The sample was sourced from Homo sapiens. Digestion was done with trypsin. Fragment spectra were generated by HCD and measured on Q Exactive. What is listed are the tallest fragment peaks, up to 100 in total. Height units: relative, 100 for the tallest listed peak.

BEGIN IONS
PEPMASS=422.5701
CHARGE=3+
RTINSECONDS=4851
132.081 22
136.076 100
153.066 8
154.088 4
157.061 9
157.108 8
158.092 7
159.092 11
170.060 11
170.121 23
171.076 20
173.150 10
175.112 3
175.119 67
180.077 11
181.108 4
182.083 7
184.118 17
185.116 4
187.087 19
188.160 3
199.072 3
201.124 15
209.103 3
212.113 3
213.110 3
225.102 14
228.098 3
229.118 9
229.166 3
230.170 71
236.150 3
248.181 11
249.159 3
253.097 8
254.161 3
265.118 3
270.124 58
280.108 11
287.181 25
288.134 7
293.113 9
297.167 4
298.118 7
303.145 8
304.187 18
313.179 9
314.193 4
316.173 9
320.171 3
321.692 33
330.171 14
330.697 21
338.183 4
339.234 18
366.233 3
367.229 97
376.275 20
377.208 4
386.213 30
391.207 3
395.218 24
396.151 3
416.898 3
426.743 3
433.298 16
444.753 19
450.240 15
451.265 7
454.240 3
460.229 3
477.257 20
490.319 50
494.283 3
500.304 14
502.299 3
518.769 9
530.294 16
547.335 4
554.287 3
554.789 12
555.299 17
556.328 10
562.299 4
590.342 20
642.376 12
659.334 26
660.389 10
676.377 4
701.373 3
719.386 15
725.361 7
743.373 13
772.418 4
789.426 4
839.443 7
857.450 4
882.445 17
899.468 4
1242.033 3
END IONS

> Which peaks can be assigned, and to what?
175.119 y(1)+, 494.283 y(3)+, 304.187 y(4)++, 899.468 y(6)+, 450.240 y(6)++, 367.229 b(1)+, 184.118 b(1)++, 530.294 b(2)+, 659.334 b(3)+, 330.171 b(3)++, 772.418 b(4)+, 157.108 y(1)-H2O+, 158.092 y(1)-NH3+, 314.193 y(2)-NH3+, 477.257 y(3)-NH3+, 590.342 y(4)-NH3+, 719.386 y(5)-NH3+, 882.445 y(6)-NH3+, 339.234 a(1)+, 502.299 a(2)+, 416.898 prec-NH3+++, 562.299 ELYR internal, 136.076 imm Y, 230.170 cleaved tag

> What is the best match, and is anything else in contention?
1. (+229.16)-HYELYRR | 0.98